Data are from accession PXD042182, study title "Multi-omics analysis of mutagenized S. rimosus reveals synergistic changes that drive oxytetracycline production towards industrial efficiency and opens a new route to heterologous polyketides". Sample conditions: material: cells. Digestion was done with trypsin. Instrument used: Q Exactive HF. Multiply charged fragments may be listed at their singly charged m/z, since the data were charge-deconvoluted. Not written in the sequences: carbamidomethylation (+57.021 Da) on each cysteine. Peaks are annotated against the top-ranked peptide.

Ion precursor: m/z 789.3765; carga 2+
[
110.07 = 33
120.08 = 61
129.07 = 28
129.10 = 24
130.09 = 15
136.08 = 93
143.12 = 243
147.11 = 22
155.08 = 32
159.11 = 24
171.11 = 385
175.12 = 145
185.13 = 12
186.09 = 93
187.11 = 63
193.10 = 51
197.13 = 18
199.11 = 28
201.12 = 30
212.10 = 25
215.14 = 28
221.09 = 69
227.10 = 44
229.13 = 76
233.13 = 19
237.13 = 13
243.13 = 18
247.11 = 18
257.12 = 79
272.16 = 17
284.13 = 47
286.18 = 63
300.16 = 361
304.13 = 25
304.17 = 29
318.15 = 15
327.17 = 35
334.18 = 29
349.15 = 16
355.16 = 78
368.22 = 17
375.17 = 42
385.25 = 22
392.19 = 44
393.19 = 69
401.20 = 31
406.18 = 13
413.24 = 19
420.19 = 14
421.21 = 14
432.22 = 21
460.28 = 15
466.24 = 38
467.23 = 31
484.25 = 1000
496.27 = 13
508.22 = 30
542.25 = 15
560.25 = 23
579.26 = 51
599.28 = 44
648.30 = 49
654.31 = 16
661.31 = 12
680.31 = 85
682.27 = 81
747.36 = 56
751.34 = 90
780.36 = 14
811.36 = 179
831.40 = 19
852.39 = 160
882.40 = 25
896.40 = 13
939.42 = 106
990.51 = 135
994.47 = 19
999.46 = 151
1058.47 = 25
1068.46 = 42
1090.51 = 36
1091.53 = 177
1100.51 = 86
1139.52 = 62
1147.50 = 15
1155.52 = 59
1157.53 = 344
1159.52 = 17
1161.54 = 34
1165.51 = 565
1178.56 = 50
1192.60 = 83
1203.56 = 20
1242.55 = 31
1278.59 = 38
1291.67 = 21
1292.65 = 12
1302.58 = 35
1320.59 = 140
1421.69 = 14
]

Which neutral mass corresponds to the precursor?
Computed: 1576.738 Da. Method: (m/z − 1.00728) × 2.

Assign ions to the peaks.
484.25 y4+ | 1165.51 y11+ | 171.11 b2+ | 300.16 b3+ | 143.12 a2+ | 811.36 y7+ | 175.12 y1+ | 939.42 y9+ | 355.16 int. PEGA | 284.13 int. PEG | 599.28 y5+ | 227.10 int. PE | 1068.46 y10+ | 466.24 y4-H2O+ | 1278.59 y12+ | 467.23 y4-NH3+ | 199.11 int. PE-CO | 129.07 int. GA | 215.14 int. IE-CO | 882.40 y8+ | 385.25 a4+ | 413.24 b4+ | 243.13 int. IE | 272.16 a3+ | 1147.50 y11-H2O+ | 780.36 parent-H2O++ | 406.18 y7++

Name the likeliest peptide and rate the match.
GIELPEGAPDDPPDR
Reliability: confident, 99%

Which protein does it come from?
Beta-phosphoglucomutase (SRIMR7_21565, A0ABY3Z439), residues 82 to 96.

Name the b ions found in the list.
b2, b3 and b4.

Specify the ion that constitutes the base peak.
mz=484.25; ion=y4+; description=the last 4 residues (PPDR), charge 1+